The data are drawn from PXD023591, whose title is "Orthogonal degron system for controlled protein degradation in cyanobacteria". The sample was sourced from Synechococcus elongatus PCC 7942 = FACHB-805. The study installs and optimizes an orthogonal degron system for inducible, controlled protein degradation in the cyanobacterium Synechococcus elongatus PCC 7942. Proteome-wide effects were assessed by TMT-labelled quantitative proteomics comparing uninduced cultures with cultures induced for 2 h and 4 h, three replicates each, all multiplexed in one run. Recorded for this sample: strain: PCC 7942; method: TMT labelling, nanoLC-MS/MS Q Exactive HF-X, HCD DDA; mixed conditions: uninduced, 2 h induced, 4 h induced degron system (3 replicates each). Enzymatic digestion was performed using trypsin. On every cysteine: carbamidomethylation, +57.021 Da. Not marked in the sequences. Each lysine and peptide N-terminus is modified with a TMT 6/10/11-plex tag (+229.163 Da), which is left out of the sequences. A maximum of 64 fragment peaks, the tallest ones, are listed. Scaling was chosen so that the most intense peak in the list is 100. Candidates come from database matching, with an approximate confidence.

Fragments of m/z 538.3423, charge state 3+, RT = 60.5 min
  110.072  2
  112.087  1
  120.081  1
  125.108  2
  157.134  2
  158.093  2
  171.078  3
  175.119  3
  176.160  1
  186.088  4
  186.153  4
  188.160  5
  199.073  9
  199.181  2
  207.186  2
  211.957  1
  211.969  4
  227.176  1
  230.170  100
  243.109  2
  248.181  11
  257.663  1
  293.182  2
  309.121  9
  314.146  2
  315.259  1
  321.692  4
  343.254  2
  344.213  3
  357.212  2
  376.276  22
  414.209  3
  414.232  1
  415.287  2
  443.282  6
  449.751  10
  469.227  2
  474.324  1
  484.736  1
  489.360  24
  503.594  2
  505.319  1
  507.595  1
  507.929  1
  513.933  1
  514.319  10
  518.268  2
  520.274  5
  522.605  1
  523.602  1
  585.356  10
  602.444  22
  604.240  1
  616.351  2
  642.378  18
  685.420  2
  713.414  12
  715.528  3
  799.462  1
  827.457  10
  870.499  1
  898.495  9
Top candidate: NVAAGANAILLK - 99%
Elemental formula: C67[13C]8H131N17[15N]2O19 | Calculated mass: 1612.0078 Da | Cleavages seen: 11 of 11 | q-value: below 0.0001 | Measured neutral mass: 1612.005 Da | Order not shown by the fragments: none
Peak assignments:
m/z 376.276: y1
m/z 489.360: y2
m/z 602.444: y3
m/z 715.528: y4
m/z 344.213: b1
m/z 443.282: b2
m/z 514.319: b3
m/z 585.356: b4
m/z 642.378: b5
m/z 713.414: b6
m/z 827.457: b7
m/z 898.495: b8
m/z 415.287: a2
m/z 685.420: a6
m/z 799.462: a7
m/z 870.499: a8
m/z 243.109: internal GAN
m/z 314.146: internal AGAN
m/z 230.170: cleaved tag